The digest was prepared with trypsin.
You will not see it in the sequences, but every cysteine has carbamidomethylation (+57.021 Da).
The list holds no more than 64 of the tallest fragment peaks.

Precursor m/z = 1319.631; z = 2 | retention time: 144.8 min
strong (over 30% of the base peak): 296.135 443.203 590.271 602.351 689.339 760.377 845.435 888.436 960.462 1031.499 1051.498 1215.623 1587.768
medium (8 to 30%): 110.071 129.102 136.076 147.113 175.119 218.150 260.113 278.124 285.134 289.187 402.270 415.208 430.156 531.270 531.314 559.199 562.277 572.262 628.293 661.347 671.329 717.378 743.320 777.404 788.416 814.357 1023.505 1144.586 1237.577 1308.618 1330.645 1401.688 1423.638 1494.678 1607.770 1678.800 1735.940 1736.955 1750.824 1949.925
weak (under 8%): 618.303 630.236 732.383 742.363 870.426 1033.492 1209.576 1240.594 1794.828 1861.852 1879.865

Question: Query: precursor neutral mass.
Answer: 2637.247 Da, i.e. (m/z − 1.00728) × 2.

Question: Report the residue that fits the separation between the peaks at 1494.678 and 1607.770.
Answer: With a residue mass of 113.084, leucine or isoleucine (L/I) matches the gap of 113.092.

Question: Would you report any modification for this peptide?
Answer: Yes - deamidation on N16.

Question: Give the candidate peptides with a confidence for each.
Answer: ASHFFVAQYWADALAN[+0.9840]GADAELAAK
Confidence: confident

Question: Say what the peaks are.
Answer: 845.435: y9 | 689.339: b6 | 590.271: b5 | 960.462: y10 | 296.135: b3 | 443.203: b4 | 1051.498: b9 | 888.436: b8 | 760.377: b7 | 1031.499: y11 | 602.351: y6 | 1215.623: y13 | 1587.768: y16 | 1401.688: y15 | 562.277: a5 | 289.187: y3 | 402.270: y4 | 1237.577: b10 | 415.208: a4 | 1423.638: b12 | 1144.586: y12 | 1330.645: y14 | 1494.678: b13 | 1308.618: b11 | 278.124: b3-H2O | 661.347: a6 | 1678.800: b15 | 1750.824: y17 | 110.071: imm(H) | 129.102: y1-H2O | 147.113: y1 | 1607.770: b14 | 671.329: b6-H2O | 717.378: y7 | 218.150: y2 | 1949.925: y19 | 531.314: y5 | 788.416: y8 | 1023.505: a9 | 285.134: internal HF | 136.076: imm(Y) | 572.262: b5-H2O | 531.270: internal HFFV | 1861.852: y18-NH3 | 1033.492: b9-H2O | 1209.576: a10 | 742.363: b7-H2O | 870.426: b8-H2O | 1240.594: y23++ | 732.383: a7

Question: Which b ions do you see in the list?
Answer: b3, b4, b5, b6, b7, b8, b9, b10, b11, b12, b13, b14 and b15.

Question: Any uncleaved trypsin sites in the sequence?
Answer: Missed cleavages: none.